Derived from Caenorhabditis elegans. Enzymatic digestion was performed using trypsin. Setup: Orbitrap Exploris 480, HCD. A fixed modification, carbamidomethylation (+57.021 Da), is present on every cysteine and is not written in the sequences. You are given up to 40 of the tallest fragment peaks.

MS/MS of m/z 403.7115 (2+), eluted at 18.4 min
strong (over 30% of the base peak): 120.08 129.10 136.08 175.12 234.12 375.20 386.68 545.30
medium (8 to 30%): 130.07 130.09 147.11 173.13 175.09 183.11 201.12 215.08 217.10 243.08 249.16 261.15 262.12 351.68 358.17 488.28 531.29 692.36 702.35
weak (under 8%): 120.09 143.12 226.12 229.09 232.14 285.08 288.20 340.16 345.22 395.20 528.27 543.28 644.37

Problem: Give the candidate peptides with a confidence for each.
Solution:
  NFGINNK (99%)

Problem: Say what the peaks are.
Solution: 234.12 is a2; 120.08 is immonium F; 545.30 is y5; 129.10 is y1-H2O; 375.20 is y3; 147.11 is y1; 488.28 is y4; 261.15 is y2; 130.09 is y1-NH3; 358.17 is y3-NH3; 692.36 is y6; 262.12 is b2; 229.09 is int(NN); 528.27 is y5-NH3

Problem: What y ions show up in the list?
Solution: y1, y2, y3, y4, y5 and y6.

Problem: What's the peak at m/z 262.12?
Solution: mz=262.12; ion=b2; description=the first 2 residues (NF), charge 1+

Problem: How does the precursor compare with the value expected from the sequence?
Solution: Using the theoretical m/z of 403.7114, one obtains an error of +0.2 ppm.

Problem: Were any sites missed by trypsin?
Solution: Missed cleavages: none.